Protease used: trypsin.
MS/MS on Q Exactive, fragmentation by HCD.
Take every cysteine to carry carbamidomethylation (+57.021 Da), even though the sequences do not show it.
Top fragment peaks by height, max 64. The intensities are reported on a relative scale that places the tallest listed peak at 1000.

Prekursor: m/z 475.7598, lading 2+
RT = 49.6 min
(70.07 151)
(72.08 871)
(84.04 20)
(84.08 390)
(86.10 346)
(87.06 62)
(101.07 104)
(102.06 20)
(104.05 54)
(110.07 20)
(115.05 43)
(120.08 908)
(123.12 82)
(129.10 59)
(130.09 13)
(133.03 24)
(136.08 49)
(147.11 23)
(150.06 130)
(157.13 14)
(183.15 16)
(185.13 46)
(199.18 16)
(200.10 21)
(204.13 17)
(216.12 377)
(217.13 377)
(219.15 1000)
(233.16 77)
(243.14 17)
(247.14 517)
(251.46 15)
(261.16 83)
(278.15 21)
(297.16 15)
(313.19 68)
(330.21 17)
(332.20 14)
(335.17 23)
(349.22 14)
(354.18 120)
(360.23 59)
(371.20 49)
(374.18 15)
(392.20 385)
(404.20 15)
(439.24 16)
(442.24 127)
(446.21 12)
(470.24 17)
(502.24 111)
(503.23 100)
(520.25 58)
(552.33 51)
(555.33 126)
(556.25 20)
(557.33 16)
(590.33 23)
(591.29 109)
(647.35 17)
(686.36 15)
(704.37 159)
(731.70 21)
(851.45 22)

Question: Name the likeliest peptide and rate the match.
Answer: {"VFLAQK(gg)M": 0.99}

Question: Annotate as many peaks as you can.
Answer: imm(V) 72.08, imm(Q-NH3) 84.04, imm(L/I) 86.10, imm(Q) 101.07, imm(M) 104.05, imm(F) 120.08, y1 150.06, internal-LA-CO 157.13, internal-LA 185.13, internal-AQ 200.10, a2 219.15, internal-FL-CO 233.16, b2 247.14, internal-FL 261.16, internal-LAQ 313.19, internal-FLA 332.20, b3 360.23, internal-QK(gg) 371.20, y2-H2O 374.18, y2 392.20, internal-AQK(gg) 442.24, y3-H2O 502.24, y3-NH3 503.23, y3 520.25, internal-LAQK(gg) 555.33, y4 591.29, y5 704.37, y6 851.45

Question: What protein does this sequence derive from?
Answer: Pyruvate kinase PKM (Pkm, P52480), residues 306 to 312; number of other genes with the same peptide: 1.

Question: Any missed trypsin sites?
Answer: None.